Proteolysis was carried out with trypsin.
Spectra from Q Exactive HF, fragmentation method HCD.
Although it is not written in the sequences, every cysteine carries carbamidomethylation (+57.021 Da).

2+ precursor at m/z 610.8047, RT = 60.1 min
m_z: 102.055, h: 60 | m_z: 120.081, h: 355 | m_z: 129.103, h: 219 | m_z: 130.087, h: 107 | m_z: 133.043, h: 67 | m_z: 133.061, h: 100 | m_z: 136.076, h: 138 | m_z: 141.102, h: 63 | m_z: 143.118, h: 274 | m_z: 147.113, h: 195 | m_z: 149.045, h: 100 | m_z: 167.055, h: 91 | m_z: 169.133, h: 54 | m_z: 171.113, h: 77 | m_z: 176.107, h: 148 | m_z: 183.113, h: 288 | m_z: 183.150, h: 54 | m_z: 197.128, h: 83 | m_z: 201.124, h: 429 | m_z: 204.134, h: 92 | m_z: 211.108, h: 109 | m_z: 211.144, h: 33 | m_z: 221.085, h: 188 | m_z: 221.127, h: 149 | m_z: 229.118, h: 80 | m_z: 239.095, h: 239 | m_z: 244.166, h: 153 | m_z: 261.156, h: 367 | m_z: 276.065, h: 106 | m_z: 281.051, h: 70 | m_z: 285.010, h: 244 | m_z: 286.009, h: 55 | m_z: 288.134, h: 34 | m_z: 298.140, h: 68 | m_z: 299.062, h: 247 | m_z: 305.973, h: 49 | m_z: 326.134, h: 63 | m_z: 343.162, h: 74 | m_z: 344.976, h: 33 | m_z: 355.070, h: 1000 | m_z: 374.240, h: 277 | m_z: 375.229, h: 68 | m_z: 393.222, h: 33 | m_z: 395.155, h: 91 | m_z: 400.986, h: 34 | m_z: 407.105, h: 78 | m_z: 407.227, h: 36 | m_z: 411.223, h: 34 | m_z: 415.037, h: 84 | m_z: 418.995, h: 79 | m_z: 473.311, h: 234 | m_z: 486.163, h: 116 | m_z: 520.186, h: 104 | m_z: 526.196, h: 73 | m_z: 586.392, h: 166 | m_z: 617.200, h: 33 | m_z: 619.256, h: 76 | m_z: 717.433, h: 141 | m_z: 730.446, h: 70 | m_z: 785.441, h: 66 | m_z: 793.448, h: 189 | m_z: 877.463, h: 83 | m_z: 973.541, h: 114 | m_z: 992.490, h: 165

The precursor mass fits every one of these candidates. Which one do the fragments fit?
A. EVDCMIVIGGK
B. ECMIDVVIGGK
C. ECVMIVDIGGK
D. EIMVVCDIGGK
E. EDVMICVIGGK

Best fit: A
Matched b and y ions per candidate: 10 for A, 5 for B, 5 for C, 4 for D and 6 for E.

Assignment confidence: firm
Interpreted peaks:
- 102.06: a1
- 129.10: y1-H2O
- 130.09: y1-NH3
- 133.04: immonium C(cam)
- 147.11: y1
- 201.12: a2
- 204.13: y2
- 211.11: b2-H2O
- 229.12: b2
- 261.16: y3
- 326.13: b3-H2O
- 374.24: y4
- 407.11: int DCM
- 473.31: y5
- 486.16: b4-H2O
- 520.19: int DCMI
- 586.39: y6
- 617.20: b5-H2O
- 717.43: y7
- 877.46: y8
- 992.49: y9